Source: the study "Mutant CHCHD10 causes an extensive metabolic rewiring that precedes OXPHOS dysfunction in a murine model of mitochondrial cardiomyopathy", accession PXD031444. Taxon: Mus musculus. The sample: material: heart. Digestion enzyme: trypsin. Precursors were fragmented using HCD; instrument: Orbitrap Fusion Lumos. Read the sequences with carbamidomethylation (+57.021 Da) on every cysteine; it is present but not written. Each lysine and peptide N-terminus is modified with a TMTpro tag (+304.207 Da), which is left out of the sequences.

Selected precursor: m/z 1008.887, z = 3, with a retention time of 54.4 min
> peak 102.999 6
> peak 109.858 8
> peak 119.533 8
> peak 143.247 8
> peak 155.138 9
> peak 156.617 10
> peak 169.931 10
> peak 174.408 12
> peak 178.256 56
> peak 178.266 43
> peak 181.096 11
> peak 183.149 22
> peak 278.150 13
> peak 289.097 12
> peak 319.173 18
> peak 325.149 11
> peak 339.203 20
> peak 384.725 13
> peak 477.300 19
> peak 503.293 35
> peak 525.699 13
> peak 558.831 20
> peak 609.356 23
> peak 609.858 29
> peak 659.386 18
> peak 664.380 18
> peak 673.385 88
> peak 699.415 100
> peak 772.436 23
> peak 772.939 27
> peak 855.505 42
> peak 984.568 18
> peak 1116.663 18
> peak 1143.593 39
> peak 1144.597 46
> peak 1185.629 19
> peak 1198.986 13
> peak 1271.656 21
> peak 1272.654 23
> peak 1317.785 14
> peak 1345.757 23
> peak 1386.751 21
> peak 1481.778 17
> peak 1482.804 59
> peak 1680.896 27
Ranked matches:
#1 KSEYTQPTPIQCQGVPVALSGR (prob. 99%)
PTMs: only the fixed ones
Elemental formula: C120[13C]14H220N32[15N]4O40S
Cleavages seen: 11 of 21
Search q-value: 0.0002
Neutral mass: 3023.639 Da
Explained peaks: y3+ +SGR 319.173; y5+ +AL 503.293; y7+ +PV 699.415; y9+ +GV 855.505; y11+ +CQ 1143.593; y12+ +Q 1271.656; y14+ +PI 1481.778; b3++ +KSE 477.300; b4+ +Y 1116.663; b4++ 558.831; b5++ +T 609.356; b6+ +Q 1345.757; b6++ 673.385; b8++ +PT 772.436; b6-H2O++ 664.380; int(QC) 289.097; int(PIQ) 339.203; b5++ iso1 609.858; b8++ iso1 772.939; y11+ iso1 1144.597; y12+ iso1 1272.654